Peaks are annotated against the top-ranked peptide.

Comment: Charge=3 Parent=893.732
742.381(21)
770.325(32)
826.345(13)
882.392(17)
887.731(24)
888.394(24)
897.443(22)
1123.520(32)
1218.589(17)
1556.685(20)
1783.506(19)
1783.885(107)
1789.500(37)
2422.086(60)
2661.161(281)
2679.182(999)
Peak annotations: 826.35 (y6); 1123.52 (y9 +PTV); 2422.09 (y22); 1556.69 (b15); 770.33 (b15-NH3++); 887.73 (parent-H2O+++); 2679.18 (parent)
Putative peptide: QESSANNLTMHGASQPTVEEEYTR
Est. probability: 60%
Alternative assignments: other [40%]
Observed mass: 2678.174 Da

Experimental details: Sample organism: Periconia digitata. Sample details: strain: Y3 (CNCM I-4278); material: mycelium. The protein sample was treated with trypsin for digestion. MS used: timsTOF Pro.